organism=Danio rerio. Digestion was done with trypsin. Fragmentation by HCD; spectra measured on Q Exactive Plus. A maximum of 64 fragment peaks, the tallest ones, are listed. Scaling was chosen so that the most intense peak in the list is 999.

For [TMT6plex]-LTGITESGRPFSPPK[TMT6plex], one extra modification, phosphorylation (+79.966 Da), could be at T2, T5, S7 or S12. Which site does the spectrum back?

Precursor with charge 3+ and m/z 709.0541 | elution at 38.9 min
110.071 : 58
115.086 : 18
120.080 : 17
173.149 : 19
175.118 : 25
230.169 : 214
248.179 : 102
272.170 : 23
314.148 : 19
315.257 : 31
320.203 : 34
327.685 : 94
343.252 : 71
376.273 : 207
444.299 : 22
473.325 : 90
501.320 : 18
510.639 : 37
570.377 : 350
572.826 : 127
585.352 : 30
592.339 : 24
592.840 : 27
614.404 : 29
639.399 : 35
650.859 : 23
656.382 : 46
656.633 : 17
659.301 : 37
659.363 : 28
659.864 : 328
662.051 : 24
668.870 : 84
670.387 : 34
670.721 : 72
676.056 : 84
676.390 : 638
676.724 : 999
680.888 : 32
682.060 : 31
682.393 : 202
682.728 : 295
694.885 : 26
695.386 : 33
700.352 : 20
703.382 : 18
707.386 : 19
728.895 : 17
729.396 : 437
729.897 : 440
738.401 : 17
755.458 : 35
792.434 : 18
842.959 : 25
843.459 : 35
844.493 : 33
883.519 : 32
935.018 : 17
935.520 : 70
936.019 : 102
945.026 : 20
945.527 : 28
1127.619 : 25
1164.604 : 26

Looking at b9++ at 572.826 and b11++ at 694.885, the match is with S12, not with S7. For b9++ at 572.826, b11++ at 694.885 and b6+ at 844.493, S12 gives a match and placement on T5 gives none. The ion evidence from b9++ at 572.826, b4+ at 614.404 and b6+ at 844.493 matches a modified S12 and not a modification on T2. Answer: S12 ([TMT6plex]-LTGITESGRPFS[Phospho]PPK[TMT6plex]).

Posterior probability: 0.99
Peak assignments:
m/z 120.080: immonium F
m/z 230.169: whole tag
m/z 315.257: a1+
m/z 320.203: y4-H3PO4++
m/z 343.252: b1+
m/z 376.273: y1+
m/z 444.299: b2+
m/z 473.325: y2+
m/z 501.320: b3+
m/z 570.377: y3+
m/z 572.826: b9++
m/z 592.339: y9-H3PO4++
m/z 592.840: y9-H3PO4++ 13C
m/z 614.404: b4+
m/z 639.399: y4-H3PO4+
m/z 676.390: precursor-H3PO4+++
m/z 676.724: precursor-H3PO4+++ 13C
m/z 694.885: b11++
m/z 695.386: b11++ 13C
m/z 707.386: y11-H3PO4++
m/z 729.396: b12-H3PO4++
m/z 729.897: b12-H3PO4++ 13C
m/z 792.434: y13-H3PO4++
m/z 842.959: y14-H3PO4++
m/z 843.459: y14-H3PO4++ 13C
m/z 844.493: b6+
m/z 883.519: y6-H3PO4+
m/z 1127.619: b9-NH3+